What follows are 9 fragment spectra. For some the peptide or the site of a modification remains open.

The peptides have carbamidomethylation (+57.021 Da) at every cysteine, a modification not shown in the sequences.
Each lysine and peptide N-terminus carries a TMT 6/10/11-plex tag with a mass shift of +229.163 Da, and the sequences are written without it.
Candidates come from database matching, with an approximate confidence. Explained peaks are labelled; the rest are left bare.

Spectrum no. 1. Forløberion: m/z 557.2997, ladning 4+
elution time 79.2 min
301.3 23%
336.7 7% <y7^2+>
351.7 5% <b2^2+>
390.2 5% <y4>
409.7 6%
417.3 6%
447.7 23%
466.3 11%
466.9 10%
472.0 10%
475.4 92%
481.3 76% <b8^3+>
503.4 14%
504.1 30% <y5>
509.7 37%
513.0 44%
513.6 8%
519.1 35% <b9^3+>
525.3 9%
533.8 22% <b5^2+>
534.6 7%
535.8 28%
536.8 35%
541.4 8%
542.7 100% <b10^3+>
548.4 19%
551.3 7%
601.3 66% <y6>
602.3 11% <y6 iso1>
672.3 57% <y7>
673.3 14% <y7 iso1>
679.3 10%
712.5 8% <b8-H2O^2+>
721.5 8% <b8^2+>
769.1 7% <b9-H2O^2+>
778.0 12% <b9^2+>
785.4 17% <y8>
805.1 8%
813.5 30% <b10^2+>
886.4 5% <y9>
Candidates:
#1 KN(deam)NIHCNTIAPNAGSR (confidence 0.60)
#2 KNN(deam)IHCNTIAPNAGSR (confidence 0.25)
#3 KNNIHCN(deam)TIAPNAGSR (confidence 0.05)
Too few site-determining ions to place the modification firmly.

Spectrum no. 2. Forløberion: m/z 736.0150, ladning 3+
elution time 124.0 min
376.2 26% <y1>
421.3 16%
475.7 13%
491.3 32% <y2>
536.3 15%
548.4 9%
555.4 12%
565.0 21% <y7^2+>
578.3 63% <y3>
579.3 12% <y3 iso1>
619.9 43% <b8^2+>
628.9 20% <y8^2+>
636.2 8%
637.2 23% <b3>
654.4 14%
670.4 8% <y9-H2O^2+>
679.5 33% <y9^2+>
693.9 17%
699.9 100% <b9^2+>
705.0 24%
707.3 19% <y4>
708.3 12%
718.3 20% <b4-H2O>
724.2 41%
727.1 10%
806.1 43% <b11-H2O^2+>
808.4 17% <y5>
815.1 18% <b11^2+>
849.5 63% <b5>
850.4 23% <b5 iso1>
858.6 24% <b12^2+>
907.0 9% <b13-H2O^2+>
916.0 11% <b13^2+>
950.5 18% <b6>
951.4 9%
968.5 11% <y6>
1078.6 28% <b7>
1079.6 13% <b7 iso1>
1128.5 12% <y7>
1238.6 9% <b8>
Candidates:
#1 YN(deam)EVLTQCCTESDK (confidence 0.90)
Mass error: -4.7 ppm; Matched intensity: 78%; Backbone bonds with an ion: 10 of 13; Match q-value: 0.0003

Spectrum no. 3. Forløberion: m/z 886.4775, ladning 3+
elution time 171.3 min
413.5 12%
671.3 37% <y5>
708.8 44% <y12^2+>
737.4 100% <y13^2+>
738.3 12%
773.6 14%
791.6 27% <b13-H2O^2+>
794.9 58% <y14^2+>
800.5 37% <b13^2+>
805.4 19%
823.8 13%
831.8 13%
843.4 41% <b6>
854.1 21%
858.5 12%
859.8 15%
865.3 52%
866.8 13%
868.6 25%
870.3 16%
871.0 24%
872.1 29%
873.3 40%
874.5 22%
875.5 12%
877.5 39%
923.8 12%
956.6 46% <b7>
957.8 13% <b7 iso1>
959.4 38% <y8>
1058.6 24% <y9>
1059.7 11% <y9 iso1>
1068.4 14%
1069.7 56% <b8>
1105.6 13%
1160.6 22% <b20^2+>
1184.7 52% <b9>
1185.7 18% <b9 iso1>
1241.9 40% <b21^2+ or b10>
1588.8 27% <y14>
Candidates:
#1 QITATVLIN(deam)GPNFVSSNPHVYR (confidence 0.99)
Mass error: -2.6 ppm; Matched intensity: 61%; Backbone bonds with an ion: 9 of 21; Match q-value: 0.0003

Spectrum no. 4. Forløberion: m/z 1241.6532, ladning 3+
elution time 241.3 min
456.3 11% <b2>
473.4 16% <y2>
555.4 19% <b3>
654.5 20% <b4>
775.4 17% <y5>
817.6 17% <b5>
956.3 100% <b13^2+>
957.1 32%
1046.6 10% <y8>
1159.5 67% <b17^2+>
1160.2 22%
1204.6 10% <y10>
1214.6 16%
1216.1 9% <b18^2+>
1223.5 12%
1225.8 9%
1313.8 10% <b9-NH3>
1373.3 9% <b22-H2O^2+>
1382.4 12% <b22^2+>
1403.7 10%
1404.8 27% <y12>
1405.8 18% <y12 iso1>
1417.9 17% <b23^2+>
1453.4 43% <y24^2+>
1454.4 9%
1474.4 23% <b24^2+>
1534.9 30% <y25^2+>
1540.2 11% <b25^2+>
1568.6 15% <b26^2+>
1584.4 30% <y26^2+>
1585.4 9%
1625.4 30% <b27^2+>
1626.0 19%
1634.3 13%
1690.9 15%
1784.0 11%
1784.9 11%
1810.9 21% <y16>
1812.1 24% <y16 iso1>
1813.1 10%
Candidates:
#1 LLVVYPWTQ(deam)RYFDSFGDLSSASAIMGNPK isolated at M+1 (confidence 0.85)
Matched intensity: 76%; Backbone bonds with an ion: 15 of 28

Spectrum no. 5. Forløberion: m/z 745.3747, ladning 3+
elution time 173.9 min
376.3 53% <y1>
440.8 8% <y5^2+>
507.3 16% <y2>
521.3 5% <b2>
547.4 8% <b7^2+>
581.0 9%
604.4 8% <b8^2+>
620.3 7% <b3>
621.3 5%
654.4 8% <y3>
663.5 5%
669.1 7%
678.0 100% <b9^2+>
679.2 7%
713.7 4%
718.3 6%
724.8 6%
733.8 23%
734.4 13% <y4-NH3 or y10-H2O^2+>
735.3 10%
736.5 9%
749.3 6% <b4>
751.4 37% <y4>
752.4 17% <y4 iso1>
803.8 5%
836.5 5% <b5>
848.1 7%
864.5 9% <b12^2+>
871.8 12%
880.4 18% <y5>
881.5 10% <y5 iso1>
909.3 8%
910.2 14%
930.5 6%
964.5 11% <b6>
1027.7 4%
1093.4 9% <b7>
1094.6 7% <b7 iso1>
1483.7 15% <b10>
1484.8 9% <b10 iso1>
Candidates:
#1 YQVQ(deam)SQENFEPFMK (confidence 0.80)
#2 YQ(deam)VQSQENFEPFMK (confidence 0.10)
Too few site-determining ions to place the modification firmly.

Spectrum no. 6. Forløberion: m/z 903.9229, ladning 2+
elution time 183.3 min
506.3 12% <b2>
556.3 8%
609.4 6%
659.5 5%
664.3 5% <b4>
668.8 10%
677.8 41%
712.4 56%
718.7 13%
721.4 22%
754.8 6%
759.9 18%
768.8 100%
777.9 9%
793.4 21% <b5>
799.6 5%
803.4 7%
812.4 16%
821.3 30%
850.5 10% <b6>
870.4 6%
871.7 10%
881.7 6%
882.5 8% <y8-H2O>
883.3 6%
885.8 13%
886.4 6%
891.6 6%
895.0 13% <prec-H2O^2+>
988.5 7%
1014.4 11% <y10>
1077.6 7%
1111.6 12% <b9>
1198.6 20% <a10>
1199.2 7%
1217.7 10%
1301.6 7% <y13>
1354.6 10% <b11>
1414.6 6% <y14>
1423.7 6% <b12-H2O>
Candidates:
#1 YIGTEGGGM(ox)DQSISF (confidence 0.99)
Mass error: -1.8 ppm; Matched intensity: 24%; Backbone bonds with an ion: 7 of 14; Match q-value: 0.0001

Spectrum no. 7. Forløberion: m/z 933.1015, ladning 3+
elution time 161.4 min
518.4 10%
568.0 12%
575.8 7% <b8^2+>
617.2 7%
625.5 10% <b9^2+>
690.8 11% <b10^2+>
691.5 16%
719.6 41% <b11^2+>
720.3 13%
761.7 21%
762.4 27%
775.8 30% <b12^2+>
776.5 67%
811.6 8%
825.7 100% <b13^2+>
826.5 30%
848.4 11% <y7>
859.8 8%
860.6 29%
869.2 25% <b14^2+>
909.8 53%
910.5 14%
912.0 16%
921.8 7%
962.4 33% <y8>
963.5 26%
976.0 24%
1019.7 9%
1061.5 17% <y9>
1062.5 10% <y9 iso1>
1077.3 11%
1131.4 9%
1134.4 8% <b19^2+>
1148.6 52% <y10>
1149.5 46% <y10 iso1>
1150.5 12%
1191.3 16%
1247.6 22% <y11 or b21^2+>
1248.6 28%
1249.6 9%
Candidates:
#1 YM(ox)N(deam)GHSDVVMGLVSVNSDDLNER (confidence 0.75)
#2 YMN(deam)GHSDVVM(ox)GLVSVNSDDLNER (confidence 0.20)
Too few site-determining ions to place the modification firmly.

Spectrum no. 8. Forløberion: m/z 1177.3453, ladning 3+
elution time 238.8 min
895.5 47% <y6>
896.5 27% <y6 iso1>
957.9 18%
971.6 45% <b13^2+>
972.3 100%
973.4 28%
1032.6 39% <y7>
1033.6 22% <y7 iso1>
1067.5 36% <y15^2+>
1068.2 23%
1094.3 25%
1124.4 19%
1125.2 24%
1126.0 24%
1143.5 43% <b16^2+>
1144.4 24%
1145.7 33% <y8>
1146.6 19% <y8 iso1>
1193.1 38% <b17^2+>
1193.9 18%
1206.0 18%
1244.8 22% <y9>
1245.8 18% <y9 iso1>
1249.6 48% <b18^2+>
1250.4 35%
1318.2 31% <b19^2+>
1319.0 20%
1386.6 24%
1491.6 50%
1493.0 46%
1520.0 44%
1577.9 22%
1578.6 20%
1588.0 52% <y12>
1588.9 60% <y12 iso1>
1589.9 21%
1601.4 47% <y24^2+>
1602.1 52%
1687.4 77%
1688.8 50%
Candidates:
#1 VYGPIFTLYLGMKPFVVLHGYEAVK isolated at M+1 (confidence 0.90)
Matched intensity: 45%; Backbone bonds with an ion: 7 of 24; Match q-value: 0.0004

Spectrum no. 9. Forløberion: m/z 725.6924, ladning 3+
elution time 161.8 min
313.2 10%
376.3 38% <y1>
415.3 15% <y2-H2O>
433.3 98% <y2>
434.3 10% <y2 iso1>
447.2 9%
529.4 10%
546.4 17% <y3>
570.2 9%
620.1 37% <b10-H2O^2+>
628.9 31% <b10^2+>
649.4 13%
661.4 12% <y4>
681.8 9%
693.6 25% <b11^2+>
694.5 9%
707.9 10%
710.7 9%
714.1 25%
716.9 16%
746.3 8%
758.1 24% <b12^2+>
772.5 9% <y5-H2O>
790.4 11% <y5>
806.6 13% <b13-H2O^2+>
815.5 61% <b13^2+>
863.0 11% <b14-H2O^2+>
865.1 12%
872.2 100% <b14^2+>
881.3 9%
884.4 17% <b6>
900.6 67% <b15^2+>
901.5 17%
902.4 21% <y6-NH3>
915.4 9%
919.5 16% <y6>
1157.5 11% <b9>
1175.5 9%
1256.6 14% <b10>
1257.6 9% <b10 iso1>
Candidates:
#1 D(-h2o)DEVDVDGTVEEDLGK (confidence 0.20)
#2 DD(-h2o)EVDVDGTVEEDLGK (confidence 0.20)
#3 DDEVD(-h2o)VDGTVEEDLGK (confidence 0.20)
#4 DDEVDVD(-h2o)GTVEEDLGK (confidence 0.10)
Too few site-determining ions to place the modification firmly.

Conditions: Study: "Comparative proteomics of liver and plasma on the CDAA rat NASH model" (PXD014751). Taxon: Rattus norvegicus. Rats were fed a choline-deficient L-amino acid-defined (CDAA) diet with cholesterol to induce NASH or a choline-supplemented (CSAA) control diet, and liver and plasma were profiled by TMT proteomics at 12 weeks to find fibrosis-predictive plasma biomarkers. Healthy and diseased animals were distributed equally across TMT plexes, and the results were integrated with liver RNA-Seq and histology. The protease used was trypsin. Mass spectrometer Orbitrap Fusion Lumos, fragmentation CID. The fragment scans are low resolution (about ±0.5 m/z).